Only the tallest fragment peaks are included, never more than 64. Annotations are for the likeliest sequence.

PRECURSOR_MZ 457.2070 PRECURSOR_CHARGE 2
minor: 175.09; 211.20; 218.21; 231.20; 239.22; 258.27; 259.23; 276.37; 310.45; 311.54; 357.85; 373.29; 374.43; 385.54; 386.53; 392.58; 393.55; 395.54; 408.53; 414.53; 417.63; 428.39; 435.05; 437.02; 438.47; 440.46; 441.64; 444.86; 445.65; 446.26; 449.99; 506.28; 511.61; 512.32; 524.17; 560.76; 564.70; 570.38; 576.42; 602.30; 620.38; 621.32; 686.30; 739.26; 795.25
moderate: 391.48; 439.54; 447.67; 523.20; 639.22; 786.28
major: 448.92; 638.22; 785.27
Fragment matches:
175.09  y1 +R
523.20  y4 +QC[Methylthio]A
638.22  y5 +D
785.27  y6 +F
259.23  b2-NH3
524.17  y4 13C
639.22  y5 13C
786.28  y6 13C
Best candidate: KFDQC[Methylthio]AR (0.99)
Modified residues: methylthio (MMTS) blocking on C5
Formula: C37H60N12O11S2
Calculated mass: 912.3946 Da
Protein: lysozyme (BEMITA_LOCUS12328, A0A9P0G4V4)
Measured neutral mass: 912.399 Da
Residues whose order the peaks leave open: Q4-A6

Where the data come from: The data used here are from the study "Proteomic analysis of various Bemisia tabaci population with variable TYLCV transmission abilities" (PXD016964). The sample was taken from Bemisia tabaci. Adults ground in liquid nitrogen, TCA-acetone precipitation, urea solubilisation, DTT reduction, MMTS blocking, trypsin digestion, SPE desalting; nanoLC C18 on LTQ Orbitrap Velos, top-10 DDA, triplicate injections with blanks. Sample conditions: material: whole adult insects; medium: cotton seedlings. The peptides result from digestion with trypsin. The experiment used LTQ Orbitrap Velos as its mass spectrometer. The fragment scans are low resolution (about ±0.5 m/z).